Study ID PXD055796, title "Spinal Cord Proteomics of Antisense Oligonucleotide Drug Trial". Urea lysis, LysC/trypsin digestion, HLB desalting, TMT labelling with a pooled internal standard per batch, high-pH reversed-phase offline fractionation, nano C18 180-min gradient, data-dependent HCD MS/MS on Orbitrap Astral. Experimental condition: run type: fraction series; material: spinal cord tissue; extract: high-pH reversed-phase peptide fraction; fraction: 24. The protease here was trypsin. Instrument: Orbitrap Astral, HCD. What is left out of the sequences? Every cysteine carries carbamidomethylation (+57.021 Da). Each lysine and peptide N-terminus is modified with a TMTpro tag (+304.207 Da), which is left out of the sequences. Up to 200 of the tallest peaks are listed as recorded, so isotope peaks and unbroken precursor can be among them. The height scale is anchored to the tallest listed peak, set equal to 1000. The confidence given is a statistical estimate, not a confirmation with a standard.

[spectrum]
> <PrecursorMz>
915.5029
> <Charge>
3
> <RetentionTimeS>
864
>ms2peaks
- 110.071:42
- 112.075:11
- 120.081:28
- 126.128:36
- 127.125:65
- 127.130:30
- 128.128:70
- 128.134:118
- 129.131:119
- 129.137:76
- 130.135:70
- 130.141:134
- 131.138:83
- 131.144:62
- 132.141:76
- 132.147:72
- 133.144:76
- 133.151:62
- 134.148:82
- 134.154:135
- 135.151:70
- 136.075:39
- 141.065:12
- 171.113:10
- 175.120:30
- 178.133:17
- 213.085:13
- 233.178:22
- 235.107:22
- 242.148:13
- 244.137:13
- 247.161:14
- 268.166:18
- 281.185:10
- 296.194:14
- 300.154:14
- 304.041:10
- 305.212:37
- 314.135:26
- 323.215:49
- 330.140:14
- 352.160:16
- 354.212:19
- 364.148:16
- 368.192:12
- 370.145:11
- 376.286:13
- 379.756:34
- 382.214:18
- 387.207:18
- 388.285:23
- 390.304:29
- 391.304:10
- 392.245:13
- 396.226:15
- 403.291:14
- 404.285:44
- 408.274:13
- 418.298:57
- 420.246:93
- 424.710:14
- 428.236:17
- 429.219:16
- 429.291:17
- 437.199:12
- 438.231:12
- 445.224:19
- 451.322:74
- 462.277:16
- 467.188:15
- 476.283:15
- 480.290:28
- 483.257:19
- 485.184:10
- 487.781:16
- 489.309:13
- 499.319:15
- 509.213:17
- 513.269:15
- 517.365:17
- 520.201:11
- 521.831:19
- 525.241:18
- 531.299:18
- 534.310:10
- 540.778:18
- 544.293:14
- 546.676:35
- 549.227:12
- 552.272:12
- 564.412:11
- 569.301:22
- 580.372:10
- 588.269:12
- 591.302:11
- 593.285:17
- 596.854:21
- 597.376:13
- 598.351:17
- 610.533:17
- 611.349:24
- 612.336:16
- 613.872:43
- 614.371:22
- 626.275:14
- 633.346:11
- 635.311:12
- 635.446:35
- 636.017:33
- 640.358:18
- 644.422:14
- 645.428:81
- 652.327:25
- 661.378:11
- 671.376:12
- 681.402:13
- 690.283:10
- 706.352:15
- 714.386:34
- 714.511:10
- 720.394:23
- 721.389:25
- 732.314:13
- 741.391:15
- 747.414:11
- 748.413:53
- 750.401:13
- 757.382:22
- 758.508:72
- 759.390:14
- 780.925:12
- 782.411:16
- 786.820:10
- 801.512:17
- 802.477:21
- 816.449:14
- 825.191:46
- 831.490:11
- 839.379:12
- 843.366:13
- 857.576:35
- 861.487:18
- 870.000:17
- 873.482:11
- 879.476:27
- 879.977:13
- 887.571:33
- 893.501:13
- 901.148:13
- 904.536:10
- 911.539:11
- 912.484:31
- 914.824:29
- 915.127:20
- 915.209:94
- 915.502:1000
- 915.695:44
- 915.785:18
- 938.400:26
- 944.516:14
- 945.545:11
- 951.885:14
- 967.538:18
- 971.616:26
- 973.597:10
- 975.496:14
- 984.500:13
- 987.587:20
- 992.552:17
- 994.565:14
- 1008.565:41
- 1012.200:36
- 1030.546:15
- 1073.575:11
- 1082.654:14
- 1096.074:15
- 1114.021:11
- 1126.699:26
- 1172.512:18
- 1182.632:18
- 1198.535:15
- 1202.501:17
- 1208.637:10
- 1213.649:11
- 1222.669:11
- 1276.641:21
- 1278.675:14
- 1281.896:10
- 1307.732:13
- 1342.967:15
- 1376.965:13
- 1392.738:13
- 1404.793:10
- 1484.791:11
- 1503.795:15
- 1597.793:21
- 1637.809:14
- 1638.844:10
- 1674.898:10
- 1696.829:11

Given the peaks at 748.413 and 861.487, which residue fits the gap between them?
The step is 113.074; leucine or isoleucine (L/I) has residue mass 113.084 and matches it.

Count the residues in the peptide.
18 residues long.

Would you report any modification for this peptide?
No, nothing to report.

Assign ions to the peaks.
y1 = 451.322; y2 = 611.349; y3 = 748.413; y4 = 861.487; y5 = 1008.565; y6^2 = 569.301; y7 = 1208.637; b1 = 404.285; b2 = 517.365; b3 = 645.428; b4 = 758.508; b5 = 857.576; b6 = 971.616; b8-17 = 1126.699; a1 = 376.286; parent^3 = 915.502; internal EYA = 364.148; imm. H = 110.071; imm. F = 120.081; imm. Y = 136.075; intact tag = 305.212; reporter ion = 126.128; reporter ion = 127.125; reporter ion = 127.130; reporter ion = 128.128; reporter ion = 128.134; reporter ion = 129.131; reporter ion = 129.137; reporter ion = 130.135; reporter ion = 130.141; reporter ion = 131.138; reporter ion = 131.144; reporter ion = 132.141; reporter ion = 132.147; reporter ion = 133.144; reporter ion = 133.151; reporter ion = 134.148; reporter ion = 134.154; reporter ion = 135.151

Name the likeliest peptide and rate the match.
VLQLVNATTEYAEFLHCK (very strong)

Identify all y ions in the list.
y1, y2, y3, y4, y5, y6 and y7.

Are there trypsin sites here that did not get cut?
No, none.